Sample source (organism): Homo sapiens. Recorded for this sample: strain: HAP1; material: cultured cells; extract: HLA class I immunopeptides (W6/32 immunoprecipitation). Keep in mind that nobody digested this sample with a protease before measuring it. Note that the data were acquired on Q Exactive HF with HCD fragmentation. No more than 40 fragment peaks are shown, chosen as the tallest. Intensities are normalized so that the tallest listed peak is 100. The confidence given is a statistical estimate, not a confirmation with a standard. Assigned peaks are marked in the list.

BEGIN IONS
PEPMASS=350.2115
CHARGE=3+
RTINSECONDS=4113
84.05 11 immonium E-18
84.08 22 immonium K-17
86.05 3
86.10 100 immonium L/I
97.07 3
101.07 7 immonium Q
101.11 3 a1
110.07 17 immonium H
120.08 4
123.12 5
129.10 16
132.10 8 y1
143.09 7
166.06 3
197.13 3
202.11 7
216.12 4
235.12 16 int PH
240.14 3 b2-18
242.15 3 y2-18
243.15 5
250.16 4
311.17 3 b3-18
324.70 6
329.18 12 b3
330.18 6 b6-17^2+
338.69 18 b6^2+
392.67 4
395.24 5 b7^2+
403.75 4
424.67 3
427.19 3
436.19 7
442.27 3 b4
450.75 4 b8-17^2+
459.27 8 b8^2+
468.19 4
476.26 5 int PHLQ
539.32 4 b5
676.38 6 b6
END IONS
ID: KEALPHLQI
Probability correct: 0.99
Modified residues: none; Elemental formula: C48H81N13O13; Theoretical neutral mass: 1047.6077 Da; Mass error: +4.8 ppm; Explained intensity: 74%; Bonds covered: 6 of 8; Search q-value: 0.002; Protein match: S-phase kinase-associated protein 2 (SKP2, Q13309); Organism: Homo sapiens; Measured neutral mass: 1047.613 Da; Order not shown by the fragments: K1-A3